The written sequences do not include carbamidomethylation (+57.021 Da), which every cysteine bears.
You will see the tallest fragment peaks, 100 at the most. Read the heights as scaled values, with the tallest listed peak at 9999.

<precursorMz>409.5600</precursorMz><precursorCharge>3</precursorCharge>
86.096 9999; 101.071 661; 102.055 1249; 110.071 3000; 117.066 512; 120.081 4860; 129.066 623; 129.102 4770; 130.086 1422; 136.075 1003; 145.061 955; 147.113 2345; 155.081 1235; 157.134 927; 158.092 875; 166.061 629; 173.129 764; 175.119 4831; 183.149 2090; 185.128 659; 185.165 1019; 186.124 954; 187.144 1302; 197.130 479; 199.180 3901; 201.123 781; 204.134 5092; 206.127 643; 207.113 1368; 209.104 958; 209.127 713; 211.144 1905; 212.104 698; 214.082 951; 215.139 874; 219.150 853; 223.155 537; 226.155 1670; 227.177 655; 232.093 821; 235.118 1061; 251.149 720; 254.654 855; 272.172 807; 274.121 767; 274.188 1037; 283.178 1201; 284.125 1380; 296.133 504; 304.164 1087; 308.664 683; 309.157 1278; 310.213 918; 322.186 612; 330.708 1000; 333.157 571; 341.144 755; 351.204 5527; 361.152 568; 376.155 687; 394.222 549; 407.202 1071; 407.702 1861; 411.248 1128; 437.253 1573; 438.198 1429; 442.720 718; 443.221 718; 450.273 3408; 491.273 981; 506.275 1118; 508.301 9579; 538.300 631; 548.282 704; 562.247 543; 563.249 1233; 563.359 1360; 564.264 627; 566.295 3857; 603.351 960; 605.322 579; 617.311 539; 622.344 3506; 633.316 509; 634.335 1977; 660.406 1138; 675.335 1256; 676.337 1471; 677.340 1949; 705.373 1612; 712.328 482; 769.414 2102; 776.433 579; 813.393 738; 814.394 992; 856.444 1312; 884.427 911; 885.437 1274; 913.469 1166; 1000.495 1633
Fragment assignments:
* 175.119 = y1
* 274.188 = y2
* 411.248 = y3
* 206.127 = y3++
* 508.301 = y4
* 254.654 = y4++
* 622.344 = y5
* 769.414 = y6
* 856.444 = y7
* 913.469 = y8
* 1000.495 = y9
* 227.177 = b2
* 158.092 = y1-NH3
* 394.222 = y3-NH3
* 491.273 = y4-NH3
* 199.180 = a2
* 214.082 = int. SGS-H2O
* 232.093 = int. SGS
* 86.096 = immonium L/I
* 110.071 = immonium H
* 120.081 = immonium F
Sequences that fit:
1. ILSGSFNPHVR (confidence 99%)
Mods: none
Elemental formula: C55H87N17O15
Theoretical neutral mass: 1225.6568 Da
Mass error: +1.2 ppm
Matched intensity: 36%
Taxon: Toxoplasma gondii
Residues the ladder does not order: none

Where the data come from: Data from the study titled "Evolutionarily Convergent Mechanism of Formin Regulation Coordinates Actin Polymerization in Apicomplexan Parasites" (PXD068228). Taxonomy: Toxoplasma gondii ME49. Conditions of this sample: strain: ME49; extract: in-gel tryptic digest. Protein digestion was performed with trypsin. The measurements were made on Orbitrap Eclipse.